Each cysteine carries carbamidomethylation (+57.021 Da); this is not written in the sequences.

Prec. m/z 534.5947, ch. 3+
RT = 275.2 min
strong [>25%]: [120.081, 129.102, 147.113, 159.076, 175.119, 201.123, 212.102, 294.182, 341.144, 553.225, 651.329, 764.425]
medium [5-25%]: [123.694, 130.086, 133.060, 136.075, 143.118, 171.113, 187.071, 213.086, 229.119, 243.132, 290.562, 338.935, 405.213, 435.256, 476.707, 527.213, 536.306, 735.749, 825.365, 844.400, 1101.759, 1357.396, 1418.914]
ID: DAPNEPDVLDIEFK
Est. probability: 0.99
Not ruled out: n/a
Mods: none | Share of listed intensity explained: 76% | Backbone bonds with an ion: 7 of 13 | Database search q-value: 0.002 | Measured neutral mass: 1600.762 Da
Annotation:
| m/z | ion |
|---|---|
| 120.081 | Imm-F |
| 129.102 | y(1)-H2O |
| 130.086 | y(1)-NH3 |
| 147.113 | y(1) |
| 159.076 | a(2) |
| 187.071 | b(2) |
| 201.123 | internal LD-CO |
| 212.102 | internal PN |
| 213.086 | internal PD |
| 229.119 | internal LD |
| 243.132 | internal IE |
| 294.182 | y(2) |
| 341.144 | internal PNE |
| 405.213 | y(3)-H2O |
| 527.213 | b(5) |
| 536.306 | y(4) |
| 553.225 | internal PNEPD |
| 651.329 | y(5) |
| 764.425 | y(6) |

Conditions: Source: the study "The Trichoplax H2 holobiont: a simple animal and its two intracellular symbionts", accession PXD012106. Organism(s): Trichoplax sp. H2. The proteins underwent trypsin digestion. Fragmentation was carried out by HCD, with Q Exactive as the instrument.